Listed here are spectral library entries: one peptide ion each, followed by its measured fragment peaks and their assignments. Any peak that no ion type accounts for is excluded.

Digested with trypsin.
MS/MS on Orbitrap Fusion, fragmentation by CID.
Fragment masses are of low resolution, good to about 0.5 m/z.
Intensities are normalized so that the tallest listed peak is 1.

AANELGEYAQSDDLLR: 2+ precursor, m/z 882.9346
-----
m/z=1380.71; intensity=0.109; assignment=y12 iso1
m/z=1379.70; intensity=0.263; assignment=y12
m/z=1267.62; intensity=0.451; assignment=y11 iso1
m/z=1266.60; intensity=1.000; assignment=y11
m/z=1249.61; intensity=0.203; assignment=b12 or y11-17
m/z=1209.63; intensity=0.294; assignment=y10
m/z=1134.54; intensity=0.131; assignment=b11
m/z=1081.51; intensity=0.168; assignment=y9 iso1
m/z=1080.59; intensity=0.717; assignment=y9
m/z=1048.54; intensity=0.096; assignment=b10 iso1
m/z=1047.45; intensity=0.232; assignment=b10
m/z=1030.49; intensity=0.093; assignment=b10-17
m/z=918.52; intensity=0.245; assignment=y8 iso1
m/z=917.50; intensity=0.921; assignment=y8
m/z=902.44; intensity=0.155; assignment=b9-17
m/z=901.39; intensity=0.081; assignment=b9-18
m/z=848.45; intensity=0.240; assignment=b8
m/z=846.44; intensity=0.563; assignment=y7
m/z=832.48; intensity=0.125; assignment=b8-17 iso1
m/z=831.36; intensity=0.309; assignment=b8-17
m/z=811.96; intensity=0.098; assignment=y14^2
m/z=719.42; intensity=0.173; assignment=y6 iso1
m/z=718.39; intensity=0.726; assignment=y6
m/z=685.37; intensity=0.149; assignment=b7
m/z=668.35; intensity=0.256; assignment=b7-17
m/z=631.34; intensity=0.161; assignment=y5
m/z=539.29; intensity=0.092; assignment=b6-17
m/z=516.41; intensity=0.093; assignment=y4
m/z=499.32; intensity=0.263; assignment=b5
m/z=482.24; intensity=0.114; assignment=b5-17
-----
Estimated confidence: 99%

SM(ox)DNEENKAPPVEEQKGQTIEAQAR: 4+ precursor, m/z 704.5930
-----
m/z=1036.36; intensity=0.110; assignment=b9 iso1
m/z=1035.45; intensity=0.238; assignment=b9
m/z=891.21; intensity=0.249; assignment=y16^2
m/z=861.29; intensity=0.120; assignment=y23^3
m/z=842.61; intensity=0.316; assignment=y15^2
m/z=688.36; intensity=0.029; assignment=y6 iso1
m/z=687.46; intensity=0.061; assignment=y6
m/z=594.59; intensity=1.000; assignment=y16^3
m/z=574.33; intensity=0.108; assignment=y5
m/z=445.20; intensity=0.030; assignment=y4
-----
Estimated confidence: 99%

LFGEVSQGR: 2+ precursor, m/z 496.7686
-----
m/z=879.34; intensity=0.093; assignment=y8
m/z=733.37; intensity=0.335; assignment=y7 iso1
m/z=732.40; intensity=1.000; assignment=y7
m/z=547.27; intensity=0.082; assignment=y5 iso1
m/z=546.33; intensity=0.455; assignment=y5
m/z=518.35; intensity=0.052; assignment=a5
m/z=487.98; intensity=0.363; assignment=parent-18^2
m/z=447.20; intensity=0.640; assignment=y4 or b4
m/z=440.40; intensity=0.158; assignment=y8^2
m/z=419.29; intensity=0.067; assignment=a4
m/z=360.17; intensity=0.058; assignment=y3
m/z=261.20; intensity=0.203; assignment=b2
m/z=233.17; intensity=0.333; assignment=a2
-----
Estimated confidence: 99%

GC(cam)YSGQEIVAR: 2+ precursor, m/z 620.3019
-----
m/z=1065.36; intensity=0.168; assignment=b10
m/z=1023.49; intensity=0.168; assignment=y9 iso1
m/z=1022.49; intensity=0.566; assignment=y9
m/z=994.43; intensity=0.485; assignment=b9
m/z=895.29; intensity=0.195; assignment=b8
m/z=860.47; intensity=0.215; assignment=y8 iso1
m/z=859.55; intensity=0.808; assignment=y8
m/z=773.40; intensity=0.231; assignment=y7 iso1
m/z=772.47; intensity=0.492; assignment=y7
m/z=715.49; intensity=0.184; assignment=y6
m/z=653.26; intensity=0.093; assignment=b6
m/z=611.45; intensity=1.000; assignment=parent-18^2
m/z=588.51; intensity=0.153; assignment=y5 iso1
m/z=587.32; intensity=0.409; assignment=y5
m/z=525.14; intensity=0.108; assignment=b5
m/z=511.96; intensity=0.211; assignment=y9^2
m/z=468.23; intensity=0.212; assignment=b4
m/z=458.24; intensity=0.148; assignment=y4
m/z=381.16; intensity=0.182; assignment=b3
m/z=345.22; intensity=0.531; assignment=y3
m/z=246.15; intensity=0.257; assignment=y2
m/z=217.98; intensity=0.210; assignment=b2
-----
Estimated confidence: 99%